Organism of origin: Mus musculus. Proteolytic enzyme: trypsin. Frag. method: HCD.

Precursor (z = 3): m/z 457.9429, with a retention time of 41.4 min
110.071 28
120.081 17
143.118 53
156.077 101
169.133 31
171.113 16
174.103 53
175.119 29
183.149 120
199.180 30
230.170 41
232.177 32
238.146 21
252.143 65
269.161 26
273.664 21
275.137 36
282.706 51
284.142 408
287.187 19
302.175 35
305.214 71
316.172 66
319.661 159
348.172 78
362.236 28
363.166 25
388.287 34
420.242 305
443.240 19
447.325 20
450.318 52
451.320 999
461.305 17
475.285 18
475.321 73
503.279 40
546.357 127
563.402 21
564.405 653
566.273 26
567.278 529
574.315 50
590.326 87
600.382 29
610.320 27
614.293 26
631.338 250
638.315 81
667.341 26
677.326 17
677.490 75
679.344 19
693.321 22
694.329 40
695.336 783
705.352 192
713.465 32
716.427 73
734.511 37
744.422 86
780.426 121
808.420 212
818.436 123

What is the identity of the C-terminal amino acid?
Lysine, symbol K.

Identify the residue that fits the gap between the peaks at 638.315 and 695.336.
Peak-to-peak difference 57.021; matches glycine (G), residue mass 57.021.

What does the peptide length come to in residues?
Number of residues: 7.

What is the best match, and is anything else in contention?
[+304.2071]-DM[+15.9949]AGLLK[+304.2071], probability 99%

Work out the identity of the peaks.
internal GL-CO at 143.118 | internal GL at 171.113 | y2 2+ at 282.706 | intact tag at 305.214 | b1 at 420.242 | y1 at 451.320 | b2-CH4SO at 503.279 | y2 at 564.405 | b2 at 567.278 | b3-CH4SO at 574.315 | a3 at 610.320 | b4-CH4SO at 631.338 | b3 at 638.315 | a4 at 667.341 | b4-H2O at 677.326 | y3 at 677.490 | b4 at 695.336 | y4 at 734.511 | b5-CH4SO at 744.422 | a5 at 780.426 | b5 at 808.420

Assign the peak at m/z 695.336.
m/z 695.336 is due to b4, that is, the first 4 residues (DMAG), charge 1+.

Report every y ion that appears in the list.
y1, y2, y3 and y4.